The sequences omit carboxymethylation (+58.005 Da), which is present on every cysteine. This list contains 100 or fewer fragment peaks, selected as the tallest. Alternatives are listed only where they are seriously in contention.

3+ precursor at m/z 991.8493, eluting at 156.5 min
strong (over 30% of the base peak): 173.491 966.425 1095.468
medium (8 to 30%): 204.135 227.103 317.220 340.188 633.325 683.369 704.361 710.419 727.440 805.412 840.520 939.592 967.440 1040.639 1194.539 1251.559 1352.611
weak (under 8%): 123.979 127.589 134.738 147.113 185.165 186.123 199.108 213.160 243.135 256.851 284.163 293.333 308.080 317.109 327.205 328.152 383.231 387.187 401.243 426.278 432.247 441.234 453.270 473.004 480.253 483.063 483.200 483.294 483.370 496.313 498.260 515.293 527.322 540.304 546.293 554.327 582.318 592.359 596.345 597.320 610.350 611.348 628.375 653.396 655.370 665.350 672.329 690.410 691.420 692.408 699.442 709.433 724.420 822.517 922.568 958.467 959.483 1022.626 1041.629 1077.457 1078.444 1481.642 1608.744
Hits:
1. VLSTLNVLVTPELLETGVECTASNDLGK	99%
PTMs: only the fixed ones
Chemical formula: C128H217N31O47S
Error: -0.1 ppm
Share of listed intensity explained: 63%
Cleavages seen: 21 of 27
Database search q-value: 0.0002
From protein: Cell surface glycoprotein MUC18 (MCAM, P43121)
Protein positions: 480-507
Interpreted peaks: 966.43 y9; 1095.47 y10; 633.33 y6; 727.44 b7; 1251.56 y12; 204.14 y2; 805.41 y8; 704.36 y7; 340.19 internal-PEL; 227.10 internal-PE; 939.59 b9; 1352.61 y13; 710.42 b7-17; 683.37 internal-PELLET; 1040.64 b10; 840.52 b8; 317.22 y3; 1194.54 y11; 628.38 b6; 922.57 b9-17; 709.43 b7-18; 1022.63 b10-18; 611.35 b6-17; 213.16 b2; 1481.64 y14; 185.17 a2; 958.47 y18-18^2; 432.25 y4; 546.29 y5; 383.23 b4-18; 387.19 internal-ETGV; 1077.46 y10-18; 147.11 y1; 822.52 b8-18; 582.32 internal-PELLE; 327.21 internal-LNV; 1078.44 y10-17; 699.44 a7; 441.23 internal-TPEL; 496.31 b5-18; 453.27 internal-PELL; 610.35 b6-18; 317.11 internal-SND; 401.24 b4; 328.15 internal-TPE; 186.12 y2-18; 243.14 internal-EL; 199.11 internal-TP

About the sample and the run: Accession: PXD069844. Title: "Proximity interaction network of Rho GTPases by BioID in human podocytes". The sample is from Homo sapiens. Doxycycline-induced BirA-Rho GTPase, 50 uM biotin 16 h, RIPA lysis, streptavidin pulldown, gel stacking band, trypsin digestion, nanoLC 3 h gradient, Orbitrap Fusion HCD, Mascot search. The sample: material: immortalized podocytes, streptavidin pulldown; treatment: BioID bait Rac1; genotype: nucleotide-free mutant. Enzyme used for proteolysis: trypsin. The instrument in this experiment was Orbitrap Fusion.